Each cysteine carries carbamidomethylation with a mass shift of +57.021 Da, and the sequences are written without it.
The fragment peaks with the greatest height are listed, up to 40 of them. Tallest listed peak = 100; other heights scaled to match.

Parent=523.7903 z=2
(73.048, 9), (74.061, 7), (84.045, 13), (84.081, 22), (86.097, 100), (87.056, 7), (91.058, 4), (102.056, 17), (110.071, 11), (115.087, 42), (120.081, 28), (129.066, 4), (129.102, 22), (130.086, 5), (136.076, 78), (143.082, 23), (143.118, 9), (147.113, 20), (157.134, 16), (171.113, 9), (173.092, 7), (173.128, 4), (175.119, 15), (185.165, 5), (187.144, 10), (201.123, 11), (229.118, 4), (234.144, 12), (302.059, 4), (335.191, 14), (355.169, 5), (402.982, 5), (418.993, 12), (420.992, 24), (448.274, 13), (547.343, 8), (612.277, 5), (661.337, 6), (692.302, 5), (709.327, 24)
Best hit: AAEDIVLTSK
Certainty: 99%
Modifications: none
Chemical formula: C45H79N11O17
Calculated mass: 1045.5655 Da
Explained intensity: 50%
Backbone bonds with an ion: 6 of 9
Source protein: Amino acid/amide ABC transporter substrate-binding protein, HAAT family (CDV28_10431, A0A521G3W1)
Peak identities:
imm(T)	74.061
imm(E-H2O)	84.045
imm(K-NH3)	84.081
imm(L/I)	86.097
imm(E)	102.056
a2	115.087
y1-H2O	129.102
y1-NH3	130.086
b2	143.082
y1	147.113
y2	234.144
y3	335.191
y4	448.274
y5	547.343

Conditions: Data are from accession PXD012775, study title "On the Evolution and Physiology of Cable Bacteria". Species: Candidatus Electronema. Experimental condition: material: freshwater sediment enrichment lysate. Protease for the digest: trypsin. Acquisition was done on Q Exactive. The software merged each recognised isotope cluster into one peak at charge 1.